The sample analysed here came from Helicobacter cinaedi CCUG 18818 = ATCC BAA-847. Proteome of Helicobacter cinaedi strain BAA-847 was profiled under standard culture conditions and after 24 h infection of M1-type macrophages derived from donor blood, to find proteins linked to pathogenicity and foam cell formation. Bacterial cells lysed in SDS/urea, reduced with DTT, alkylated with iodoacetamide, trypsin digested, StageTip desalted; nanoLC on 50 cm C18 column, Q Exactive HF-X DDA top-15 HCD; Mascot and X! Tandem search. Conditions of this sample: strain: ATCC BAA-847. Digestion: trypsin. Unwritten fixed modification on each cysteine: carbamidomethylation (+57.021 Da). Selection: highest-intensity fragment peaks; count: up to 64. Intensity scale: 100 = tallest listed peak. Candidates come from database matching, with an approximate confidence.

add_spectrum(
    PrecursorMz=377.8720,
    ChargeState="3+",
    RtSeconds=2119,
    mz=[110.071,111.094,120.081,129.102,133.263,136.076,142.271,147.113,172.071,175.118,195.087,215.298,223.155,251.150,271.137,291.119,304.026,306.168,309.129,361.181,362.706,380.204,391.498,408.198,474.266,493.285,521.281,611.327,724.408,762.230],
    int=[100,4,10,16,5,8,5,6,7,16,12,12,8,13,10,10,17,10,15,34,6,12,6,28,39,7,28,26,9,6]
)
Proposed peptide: HGNVLHIGER
Probability correct: 0.99
Alternative assignments: none close
Modified residues: none
Molecular formula: C48H78N18O14
Precursor mass error: -0.3 ppm
Explained intensity: 81%
Cleavages seen: 7 of 9
Protein match: Biotin carboxylase (accC, A0AAI8QHF9)
Protein's organism: Helicobacter cinaedi
Precursor neutral mass: 1130.594 Da
Order not fixed by the main ion series: H1-G2, G8-E9
Matched peaks:
ion	m/z
immonium H	110.071
y4	474.266
y3	361.181
b4	408.198
b5	521.281
y5	611.327
y1	175.118
b3	309.129
internal LH	251.150
a4	380.204
b2	195.087
y5++	306.168
b3-H2O	291.119
internal GNV	271.137
y6	724.408
internal LH-CO	223.155
internal GN	172.071
a5	493.285
y6++	362.706